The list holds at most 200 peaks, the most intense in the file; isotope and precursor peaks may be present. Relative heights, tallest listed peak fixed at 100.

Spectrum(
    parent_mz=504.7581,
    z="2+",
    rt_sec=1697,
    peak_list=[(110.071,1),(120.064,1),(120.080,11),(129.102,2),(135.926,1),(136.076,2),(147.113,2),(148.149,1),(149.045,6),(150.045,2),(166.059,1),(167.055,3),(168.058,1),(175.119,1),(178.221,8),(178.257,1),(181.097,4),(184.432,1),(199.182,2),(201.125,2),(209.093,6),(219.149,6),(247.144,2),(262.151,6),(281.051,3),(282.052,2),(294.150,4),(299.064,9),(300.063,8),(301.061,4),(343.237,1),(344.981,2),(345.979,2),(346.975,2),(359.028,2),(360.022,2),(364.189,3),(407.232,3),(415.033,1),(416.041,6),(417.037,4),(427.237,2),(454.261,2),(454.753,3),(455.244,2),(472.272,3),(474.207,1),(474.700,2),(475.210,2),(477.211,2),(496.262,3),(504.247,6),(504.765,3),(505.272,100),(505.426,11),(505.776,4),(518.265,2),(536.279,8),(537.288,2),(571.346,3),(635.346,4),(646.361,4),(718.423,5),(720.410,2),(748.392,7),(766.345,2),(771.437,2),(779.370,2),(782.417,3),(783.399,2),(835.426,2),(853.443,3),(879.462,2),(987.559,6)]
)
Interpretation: EPFVELM[+15.9949]K - 99%
Molecular formula: C46H73N9O14S; Mass error: +1.9 ppm; Cleavages seen: 7 of 7; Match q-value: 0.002; Protein match: Uncharacterized protein (I4F81_005478, A0ACC3BZK3)
Peak annotations: immonium F at 120.080, y1-H2O at 129.102, y1 at 147.113, b2-H2O at 209.093, y2 at 294.150, y3-CH4SO at 343.237, y3 at 407.232, y4-H2O at 518.265, y4 at 536.279, y5-CH4SO at 571.346, y5 at 635.346, y6 at 782.417, y7 at 879.462

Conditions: Material from Pyropia haitanensis was analysed. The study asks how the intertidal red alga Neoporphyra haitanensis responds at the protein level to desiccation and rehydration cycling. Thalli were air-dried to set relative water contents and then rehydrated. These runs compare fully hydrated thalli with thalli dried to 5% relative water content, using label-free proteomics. Sample details: material: thalli; treatment: desiccation to 5% relative water content. Proteolysis was carried out with trypsin. The fragmentation method was HCD, and the measurements were made on Orbitrap Fusion Lumos.